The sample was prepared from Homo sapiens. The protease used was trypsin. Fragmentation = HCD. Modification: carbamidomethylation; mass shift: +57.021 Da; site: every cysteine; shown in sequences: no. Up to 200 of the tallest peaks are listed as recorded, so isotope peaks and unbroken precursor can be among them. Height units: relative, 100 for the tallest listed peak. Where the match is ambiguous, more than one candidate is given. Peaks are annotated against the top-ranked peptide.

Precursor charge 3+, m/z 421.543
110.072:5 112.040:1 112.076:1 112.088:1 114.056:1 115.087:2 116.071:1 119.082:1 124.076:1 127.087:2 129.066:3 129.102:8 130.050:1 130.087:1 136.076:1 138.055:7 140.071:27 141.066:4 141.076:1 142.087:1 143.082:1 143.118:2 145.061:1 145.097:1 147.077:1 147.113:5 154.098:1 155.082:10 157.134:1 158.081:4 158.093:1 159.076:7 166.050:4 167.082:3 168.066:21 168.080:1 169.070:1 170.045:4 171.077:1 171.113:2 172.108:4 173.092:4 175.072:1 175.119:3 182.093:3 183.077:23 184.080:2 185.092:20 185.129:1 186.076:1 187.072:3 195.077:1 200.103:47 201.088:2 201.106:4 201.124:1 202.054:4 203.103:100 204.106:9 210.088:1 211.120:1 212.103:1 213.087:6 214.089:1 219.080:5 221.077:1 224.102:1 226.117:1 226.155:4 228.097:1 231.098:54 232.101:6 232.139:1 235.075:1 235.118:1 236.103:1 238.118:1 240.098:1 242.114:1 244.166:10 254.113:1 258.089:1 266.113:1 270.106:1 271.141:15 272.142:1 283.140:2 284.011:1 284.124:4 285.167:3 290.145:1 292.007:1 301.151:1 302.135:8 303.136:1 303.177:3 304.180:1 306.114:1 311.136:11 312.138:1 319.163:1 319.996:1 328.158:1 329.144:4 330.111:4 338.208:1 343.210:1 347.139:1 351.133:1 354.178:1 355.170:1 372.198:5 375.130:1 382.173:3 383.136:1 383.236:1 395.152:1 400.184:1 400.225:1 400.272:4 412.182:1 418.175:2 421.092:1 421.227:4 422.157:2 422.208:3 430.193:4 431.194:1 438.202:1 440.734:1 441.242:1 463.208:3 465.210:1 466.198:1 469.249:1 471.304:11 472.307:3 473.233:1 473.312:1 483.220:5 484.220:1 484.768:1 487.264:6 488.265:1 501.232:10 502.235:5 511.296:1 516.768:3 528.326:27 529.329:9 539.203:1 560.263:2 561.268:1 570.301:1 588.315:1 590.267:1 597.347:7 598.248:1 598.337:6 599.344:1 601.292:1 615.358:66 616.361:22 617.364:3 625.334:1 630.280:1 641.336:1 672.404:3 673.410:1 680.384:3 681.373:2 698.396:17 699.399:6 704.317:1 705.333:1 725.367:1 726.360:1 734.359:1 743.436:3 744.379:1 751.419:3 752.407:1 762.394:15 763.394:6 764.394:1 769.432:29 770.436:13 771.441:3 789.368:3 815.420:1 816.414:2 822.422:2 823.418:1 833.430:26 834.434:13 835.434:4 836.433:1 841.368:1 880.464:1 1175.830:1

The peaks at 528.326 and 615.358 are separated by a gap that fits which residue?
With a residue mass of 87.032, serine (S) matches the gap of 87.032.

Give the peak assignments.
203.103,a(2)
615.358,y(6)
231.098,b(2)
200.103,int(AQ)
769.432,y(8)-CH4SO
528.326,y(5)
833.430,y(8)
183.077,int(EA-H2O)
616.361,y(6) isotope
698.396,y(7)-CH4SO
271.141,int(AQA)
762.394,y(7)
834.434,y(8) isotope
770.436,y(8)-CH4SO isotope
311.136,int(EAQ-H2O)
471.304,y(4)
501.232,b(5)
244.166,y(2)
204.106,a(2) isotope
529.329,y(5) isotope
129.102,y(1)-H2O
302.135,b(3)
597.347,y(6)-H2O
699.399,y(7)-CH4SO isotope
213.087,b(2)-H2O
763.394,y(7) isotope
232.101,b(2) isotope
598.337,y(6)-NH3
372.198,int(SGAR)
483.220,b(5)-H2O
147.113,y(1)
502.235,b(5) isotope
219.080,int(AM[Oxidation])
172.108,int(AQ-CO)
173.092,int(EA-CO)
835.434,y(8) 2nd isotope
201.106,int(AQ) isotope
430.193,b(4)
284.124,b(3)-H2O
226.155,y(2)-H2O
329.144,int(EAQ)
285.167,int(GAR)
617.364,y(6) 2nd isotope
771.441,y(8)-CH4SO 2nd isotope
129.066,int(GA)
472.307,y(4) isotope
516.768,y(10)^2+
418.175,int(AQAM[Oxidation])
184.080,int(EA-H2O) isotope
201.088,int(EA)
130.087,y(1)-NH3
815.420,y(8)-H2O
744.379,y(7)-H2O
599.344,y(6)-NH3 isotope
764.394,y(7) 2nd isotope
112.088,immonium R-NH3
306.114,int(AM[Oxidation]S)
431.194,b(4) isotope
484.220,b(5)-H2O isotope
145.061,int(SG)
473.233,a(5)
400.184,int(EAQA)
412.182,b(4)-H2O
511.296,y(5)-NH3
214.089,b(2)-H2O isotope
484.768,y(10)-CH4SO^2+
312.138,int(EAQ-H2O) isotope
347.139,int(QAM[Oxidation])
836.433,y(8) 3rd isotope
235.075,int(M[Oxidation]S)
473.312,y(4) 2nd isotope
303.136,b(3) isotope
272.142,int(AQA) isotope

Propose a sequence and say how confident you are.
TEAQAM[Oxidation]SGARPK, probability 99%

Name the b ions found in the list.
b2, b3, b4 and b5.

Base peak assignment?
Peak m/z 203.103 -> a(2): the first 2 residues (TE), charge 1+, minus CO.

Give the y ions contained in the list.
y1, y2, y4, y5, y6, y7, y8 and y10.

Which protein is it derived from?
G-protein coupled receptor-associated sorting protein 2 (GPRASP2, Q96D09), residues 64 to 75.